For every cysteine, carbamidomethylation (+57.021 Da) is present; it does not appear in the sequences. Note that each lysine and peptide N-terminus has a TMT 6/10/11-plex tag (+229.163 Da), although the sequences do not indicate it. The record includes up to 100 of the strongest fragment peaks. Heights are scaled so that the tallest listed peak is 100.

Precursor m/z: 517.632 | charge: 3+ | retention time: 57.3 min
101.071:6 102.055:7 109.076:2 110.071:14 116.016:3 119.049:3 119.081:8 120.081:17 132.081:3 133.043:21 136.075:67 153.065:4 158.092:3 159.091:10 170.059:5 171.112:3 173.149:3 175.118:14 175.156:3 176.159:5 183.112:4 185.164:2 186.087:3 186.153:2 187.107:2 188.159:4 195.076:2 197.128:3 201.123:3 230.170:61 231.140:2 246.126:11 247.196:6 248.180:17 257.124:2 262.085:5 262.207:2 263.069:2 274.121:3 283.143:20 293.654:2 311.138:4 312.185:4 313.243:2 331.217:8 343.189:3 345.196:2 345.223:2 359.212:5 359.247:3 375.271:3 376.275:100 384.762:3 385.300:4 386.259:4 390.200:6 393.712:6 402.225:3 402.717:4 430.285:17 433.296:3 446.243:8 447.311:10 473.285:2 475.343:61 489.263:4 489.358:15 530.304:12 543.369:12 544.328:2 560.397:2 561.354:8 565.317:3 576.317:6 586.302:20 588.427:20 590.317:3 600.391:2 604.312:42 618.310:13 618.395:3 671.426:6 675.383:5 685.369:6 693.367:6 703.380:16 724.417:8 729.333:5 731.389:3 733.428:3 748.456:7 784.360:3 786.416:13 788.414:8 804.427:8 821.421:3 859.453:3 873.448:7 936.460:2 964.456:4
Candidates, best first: {"TVLQM(+15.99)DELK": "almost certain, 99%"}
Chemical formula: C62[13C]8H121N13[15N]2O21S; Bonds covered: 8 of 8; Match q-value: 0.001; Order not shown by the fragments: none
Matched peaks: 101.07 imm Q, 102.06 imm E, 230.17 intact tag, 331.22 b1, 359.25 y1-NH3, 376.28 y1, 430.29 b2, 489.36 y2, 543.37 b3, 600.39 y3-H2O, 618.40 y3, 671.43 b4, 733.43 y4

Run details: The sample material stems from Mus musculus. Experimental condition: material: CD4+ T cell blasts; extract: streptavidin affinity purification; mixed: p110δ-AviTag vs control pull-down, unstimulated vs TCR-stimulated. Enzymatic digestion was performed using trypsin. Run on Q Exactive Plus, fragmented with HCD.